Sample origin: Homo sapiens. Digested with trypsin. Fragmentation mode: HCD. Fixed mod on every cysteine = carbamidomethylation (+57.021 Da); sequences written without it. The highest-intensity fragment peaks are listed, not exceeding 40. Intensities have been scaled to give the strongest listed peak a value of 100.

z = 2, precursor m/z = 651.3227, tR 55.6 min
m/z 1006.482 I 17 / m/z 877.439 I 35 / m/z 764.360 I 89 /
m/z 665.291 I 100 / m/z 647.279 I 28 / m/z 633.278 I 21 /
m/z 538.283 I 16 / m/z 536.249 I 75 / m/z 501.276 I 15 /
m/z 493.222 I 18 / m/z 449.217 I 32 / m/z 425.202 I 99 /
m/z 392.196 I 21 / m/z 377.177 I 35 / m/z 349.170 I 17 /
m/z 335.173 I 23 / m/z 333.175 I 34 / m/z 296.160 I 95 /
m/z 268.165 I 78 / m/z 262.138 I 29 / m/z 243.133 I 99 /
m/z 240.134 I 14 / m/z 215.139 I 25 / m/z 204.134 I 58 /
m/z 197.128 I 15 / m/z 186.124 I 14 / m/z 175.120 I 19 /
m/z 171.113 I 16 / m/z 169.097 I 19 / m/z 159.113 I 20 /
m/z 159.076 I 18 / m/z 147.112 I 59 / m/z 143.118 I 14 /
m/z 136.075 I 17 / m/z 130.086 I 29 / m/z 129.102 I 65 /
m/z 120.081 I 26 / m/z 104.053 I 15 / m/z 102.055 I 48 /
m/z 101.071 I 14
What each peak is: 147.112 y1; 204.134 y2; 335.173 y3; 392.196 y4; 449.217 y5; 536.249 y6; 665.291 y7; 764.360 y8; 877.439 y9; 1006.482 y10; 296.160 b3; 425.202 b4; 538.283 b5; 129.102 y1-H2O; 130.086 y1-NH3; 186.124 y2-H2O; 647.279 y7-H2O; 268.165 a3; 215.139 internal-IE-CO; 243.133 internal-IE; 101.071 imm(Q); 102.055 imm(E); 104.053 imm(M)
Putative peptide: [Gln->pyro-Glu]-QAIELVESGGMGK - 99%
Modifications: cyclisation to pyroglutamate on the N-terminus | Formula: C55H92N14O20S | Source protein: Sodium/hydrogen exchanger 1 (SLC9A1, P19634) | Protein positions: 584-596 | Neutral mass: 1300.631 Da | Stretches of unproven order: Q1-I3